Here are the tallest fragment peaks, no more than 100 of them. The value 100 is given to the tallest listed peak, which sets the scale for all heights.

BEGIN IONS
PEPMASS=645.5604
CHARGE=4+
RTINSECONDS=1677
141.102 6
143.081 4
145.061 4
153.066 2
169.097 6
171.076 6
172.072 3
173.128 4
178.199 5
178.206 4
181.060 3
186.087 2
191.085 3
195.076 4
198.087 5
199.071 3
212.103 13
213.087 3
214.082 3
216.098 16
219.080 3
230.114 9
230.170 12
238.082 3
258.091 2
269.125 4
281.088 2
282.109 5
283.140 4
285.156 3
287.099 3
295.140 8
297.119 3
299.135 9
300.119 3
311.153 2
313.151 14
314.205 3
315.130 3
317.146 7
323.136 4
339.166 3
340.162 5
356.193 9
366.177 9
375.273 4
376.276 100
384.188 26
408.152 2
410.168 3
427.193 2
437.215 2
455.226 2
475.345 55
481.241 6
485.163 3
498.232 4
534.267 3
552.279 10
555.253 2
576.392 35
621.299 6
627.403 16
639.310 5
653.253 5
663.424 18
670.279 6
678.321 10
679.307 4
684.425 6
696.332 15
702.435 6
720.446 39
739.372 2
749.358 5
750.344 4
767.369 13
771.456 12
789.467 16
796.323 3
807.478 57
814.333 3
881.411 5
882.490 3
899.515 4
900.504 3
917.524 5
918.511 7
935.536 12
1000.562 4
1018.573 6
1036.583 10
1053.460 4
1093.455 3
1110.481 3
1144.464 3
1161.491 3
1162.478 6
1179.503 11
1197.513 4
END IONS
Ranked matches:
#1 APNTPASGANGDGSMSQTQSGSTVK[TMT6plex]: 99%
Modifications: a TMT 6/10/11-plex tag on K25; Calculated mass: 2578.2132 Da; Error: -0.3 ppm; Share of listed intensity explained: 78%; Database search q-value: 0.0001; Precursor neutral mass: 2578.212 Da; Residues the ladder does not order: A1-P2, G11-D12, M15-Q17
Peak identities: 376.276 y1; 475.345 y2; 576.392 y3; 663.424 y4; 720.446 y5; 807.478 y6; 935.536 y7; 1036.583 y8; 169.097 b2; 283.140 b3; 384.188 b4; 481.241 b5; 552.279 b6; 639.310 b7; 696.332 b8; 767.369 b9; 881.411 b10; 1053.460 b12; 1110.481 b13; 1197.513 b14; 702.435 y5-18; 789.467 y6-18; 917.524 y7-18; 918.511 y7-17; 1018.573 y8-18; 366.177 b4-18; 534.267 b6-18; 621.299 b7-18; 678.321 b8-18; 679.307 b8-17; 749.358 b9-18; 750.344 b9-17; 1093.455 b13-17; 1179.503 b14-18; 141.102 a2; 356.193 a4; 739.372 a9; 145.061 internal SG; 172.072 internal NG; 186.087 internal AN; 191.085 internal SM-28; 198.087 internal NT-18; 212.103 internal PN; 216.098 internal NT; 219.080 internal SM; 230.114 internal QT; 287.099 internal NGD; 295.140 internal PNT-18; 299.135 internal SQT-18; 313.151 internal PNT; 317.146 internal SQT; 498.232 internal PASGAN; 230.170 cleaved tag

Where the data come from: The biological source of the sample is Mus musculus. Experimental condition: run type: fraction series; material: liver; genotype: Hlcs floxed; time: 24 h fasted; tmt mix: eGFP-injected control and iCre-injected Hlcs liver knockout; fraction: 4. Digestion was done with trypsin. Spectra were recorded on Orbitrap Fusion Lumos using HCD fragmentation.